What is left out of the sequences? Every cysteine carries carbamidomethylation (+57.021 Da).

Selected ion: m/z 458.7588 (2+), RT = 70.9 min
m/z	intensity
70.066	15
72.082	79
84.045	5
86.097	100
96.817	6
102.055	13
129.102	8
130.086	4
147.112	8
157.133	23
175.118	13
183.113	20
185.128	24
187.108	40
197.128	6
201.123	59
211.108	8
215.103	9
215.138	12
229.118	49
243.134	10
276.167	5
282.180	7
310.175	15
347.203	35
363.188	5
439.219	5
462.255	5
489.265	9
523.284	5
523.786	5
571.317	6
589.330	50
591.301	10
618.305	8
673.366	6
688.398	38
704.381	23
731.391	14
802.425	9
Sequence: EVVEIATR
Reliability: confident
Chemical formula: C39H69N11O14
Calculated monoisotopic mass: 915.5025 Da
Error: +0.5 ppm
Matched intensity: 71%
Precursor neutral mass: 915.503 Da
Order not fixed by the main ion series: E1-V2, E4-I5
Annotation: 175.118 = y1; 276.167 = y2; 347.203 = y3; 589.330 = y5; 688.398 = y6; 229.118 = b2; 571.317 = y5-H2O; 211.108 = b2-H2O; 310.175 = b3-H2O; 439.219 = b4-H2O; 102.055 = a1; 201.123 = a2; 157.133 = internal IA-CO; 185.128 = internal IA; 215.138 = internal EI-CO; 243.134 = internal EI; 72.082 = imm(V); 84.045 = imm(E-H2O); 86.097 = imm(L/I)

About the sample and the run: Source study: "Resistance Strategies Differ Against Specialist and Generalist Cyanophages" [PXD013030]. Sample details: organism: Synechococcus; treatment: uninfected. Proteolysis was carried out with trypsin. Fragmentation was carried out by HCD, with Q Exactive as the instrument.